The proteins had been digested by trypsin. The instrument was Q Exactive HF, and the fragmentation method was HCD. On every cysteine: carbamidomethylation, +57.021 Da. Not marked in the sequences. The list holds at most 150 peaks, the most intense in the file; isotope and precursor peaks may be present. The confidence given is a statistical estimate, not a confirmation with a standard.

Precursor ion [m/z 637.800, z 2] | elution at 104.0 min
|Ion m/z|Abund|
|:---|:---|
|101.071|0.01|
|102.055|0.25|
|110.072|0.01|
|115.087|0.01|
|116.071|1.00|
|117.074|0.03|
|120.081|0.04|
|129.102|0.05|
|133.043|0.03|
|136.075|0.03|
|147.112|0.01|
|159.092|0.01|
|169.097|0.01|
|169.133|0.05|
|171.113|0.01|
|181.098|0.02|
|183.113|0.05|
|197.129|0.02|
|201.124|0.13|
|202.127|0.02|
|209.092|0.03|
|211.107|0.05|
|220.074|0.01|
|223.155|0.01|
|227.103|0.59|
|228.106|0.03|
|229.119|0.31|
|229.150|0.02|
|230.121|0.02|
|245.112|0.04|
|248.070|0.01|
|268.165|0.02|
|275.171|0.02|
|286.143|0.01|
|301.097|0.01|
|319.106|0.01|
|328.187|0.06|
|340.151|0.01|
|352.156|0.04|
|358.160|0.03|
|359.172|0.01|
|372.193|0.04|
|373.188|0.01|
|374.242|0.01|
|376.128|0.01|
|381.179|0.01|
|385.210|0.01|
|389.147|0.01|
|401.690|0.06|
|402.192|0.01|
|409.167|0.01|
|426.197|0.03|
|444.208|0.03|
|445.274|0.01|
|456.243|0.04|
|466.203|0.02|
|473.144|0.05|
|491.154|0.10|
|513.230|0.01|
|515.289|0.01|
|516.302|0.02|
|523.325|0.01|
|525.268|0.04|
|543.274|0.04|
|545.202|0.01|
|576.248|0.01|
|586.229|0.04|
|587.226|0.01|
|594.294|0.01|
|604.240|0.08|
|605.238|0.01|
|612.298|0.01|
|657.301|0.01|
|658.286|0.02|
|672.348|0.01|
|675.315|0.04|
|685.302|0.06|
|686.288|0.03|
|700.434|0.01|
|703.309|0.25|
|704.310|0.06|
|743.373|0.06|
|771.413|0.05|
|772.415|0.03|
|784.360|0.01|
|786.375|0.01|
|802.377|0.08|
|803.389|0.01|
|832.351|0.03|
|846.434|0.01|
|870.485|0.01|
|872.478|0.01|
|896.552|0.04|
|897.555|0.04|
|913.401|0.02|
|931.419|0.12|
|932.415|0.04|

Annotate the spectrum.
116.07 y1 +P, 245.11 y2 +E, 248.07 b2 +CS, 319.11 b3 +A, 376.13 b4 +G, 491.15 b5 +D, 604.24 b6 +L, 703.31 b7 +V, 802.38 b8 +V, 931.42 b9 +E, 227.10 y2-H2O, 301.10 b3-H2O, 473.14 b5-H2O, 586.23 b6-H2O, 685.30 b7-H2O, 784.36 b8-H2O, 913.40 b9-H2O, 133.04 a1, 220.07 a2, 576.25 a6, 675.32 a7, 201.12 int DL-CO, 229.12 int DL, 286.14 int GDL, 328.19 int DLV, 340.15 int EVE-H2O, 358.16 int EVE, 385.21 int GDLV, 102.06 imm(E), 117.07 y1 13C, 202.13 int DL-CO 13C, 228.11 y2-H2O 13C, 230.12 int DL 13C, 587.23 b6-H2O 13C, 605.24 b6 13C, 704.31 b7 13C, 932.42 b9 13C

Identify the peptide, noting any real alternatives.
CSAGDLVVEVEP
ID confidence: almost certain, 99%

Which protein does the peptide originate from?
Pyruvate carboxylase 1 (pyc-1, O17732), residues 1164 to 1175.

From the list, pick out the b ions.
b2, b3, b4, b5, b6, b7, b8 and b9.

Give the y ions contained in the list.
y1 and y2.

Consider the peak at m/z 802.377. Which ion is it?
It is b8 at m/z 802.377: the first 8 residues (CSAGDLVV), charge 1+.